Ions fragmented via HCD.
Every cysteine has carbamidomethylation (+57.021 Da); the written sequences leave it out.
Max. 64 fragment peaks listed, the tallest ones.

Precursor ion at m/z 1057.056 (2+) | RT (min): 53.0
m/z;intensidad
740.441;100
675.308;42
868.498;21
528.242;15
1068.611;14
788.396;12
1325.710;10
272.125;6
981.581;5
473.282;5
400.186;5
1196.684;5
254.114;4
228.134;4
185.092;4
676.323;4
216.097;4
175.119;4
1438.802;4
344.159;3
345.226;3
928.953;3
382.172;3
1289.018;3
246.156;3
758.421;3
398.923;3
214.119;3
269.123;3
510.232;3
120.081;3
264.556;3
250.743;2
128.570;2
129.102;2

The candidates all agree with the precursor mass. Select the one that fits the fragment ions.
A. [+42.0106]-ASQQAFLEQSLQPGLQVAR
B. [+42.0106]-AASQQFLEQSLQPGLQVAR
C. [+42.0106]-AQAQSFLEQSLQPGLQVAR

Best fit: B
For the b and y ions, the match counts are 14 for A, 17 for B and 14 for C.

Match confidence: 0.99
Labelled peaks: 175.12: y1+ +R; 246.16: y2+ +A; 345.23: y3+ +V; 473.28: y4+ +Q; 740.44: y7+ +PGL; 868.50: y8+ +Q; 981.58: y9+ +L; 1068.61: y10+ +S; 1196.68: y11+ +Q; 1325.71: y12+ +E; 1438.80: y13+ +L; 185.09: b2+ +[+42.0106]-AA; 272.13: b3+ +S; 400.19: b4+ +Q; 528.24: b5+ +Q; 675.31: b6+ +F; 788.40: b7+ +L; 254.11: b3-H2O+; 382.17: b4-H2O+; 510.23: b5-H2O+; 216.10: internal SQ; 228.13: internal QV; 344.16: internal SQQ; 120.08: F immonium